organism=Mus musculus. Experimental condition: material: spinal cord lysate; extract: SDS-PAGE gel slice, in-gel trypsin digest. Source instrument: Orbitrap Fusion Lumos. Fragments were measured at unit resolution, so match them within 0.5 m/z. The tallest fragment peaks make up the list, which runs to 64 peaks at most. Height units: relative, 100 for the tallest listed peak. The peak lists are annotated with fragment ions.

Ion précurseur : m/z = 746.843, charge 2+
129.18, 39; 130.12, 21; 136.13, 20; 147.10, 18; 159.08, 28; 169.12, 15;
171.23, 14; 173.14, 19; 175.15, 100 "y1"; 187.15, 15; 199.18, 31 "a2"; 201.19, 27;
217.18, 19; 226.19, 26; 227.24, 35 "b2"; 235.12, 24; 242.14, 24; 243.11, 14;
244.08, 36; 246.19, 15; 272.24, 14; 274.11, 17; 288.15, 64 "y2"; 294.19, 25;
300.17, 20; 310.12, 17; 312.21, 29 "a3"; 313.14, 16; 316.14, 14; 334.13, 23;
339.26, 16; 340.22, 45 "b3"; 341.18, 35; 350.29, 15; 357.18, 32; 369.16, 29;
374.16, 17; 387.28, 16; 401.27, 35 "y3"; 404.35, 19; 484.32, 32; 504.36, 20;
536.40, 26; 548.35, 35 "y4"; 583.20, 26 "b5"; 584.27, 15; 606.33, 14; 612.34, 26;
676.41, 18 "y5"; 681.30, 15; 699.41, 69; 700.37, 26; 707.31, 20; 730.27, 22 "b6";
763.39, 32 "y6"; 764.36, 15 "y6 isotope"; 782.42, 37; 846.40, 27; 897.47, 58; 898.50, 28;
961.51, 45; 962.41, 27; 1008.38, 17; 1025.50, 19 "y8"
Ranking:
- [Ammonia-loss]-QDLQDM[Oxidation]SQM[Oxidation]ILR	high, 99%
Elemental formula: C60H101N17O23S2; Calculated mass: 1491.6698 Da; Share of listed intensity explained: 30%; Backbone bonds with an ion: 10 of 11; From protein: Protein-arginine deiminase type-2 (Padi2, Q08642); Protein's organism: Mus musculus; Measured neutral mass: 1491.671 Da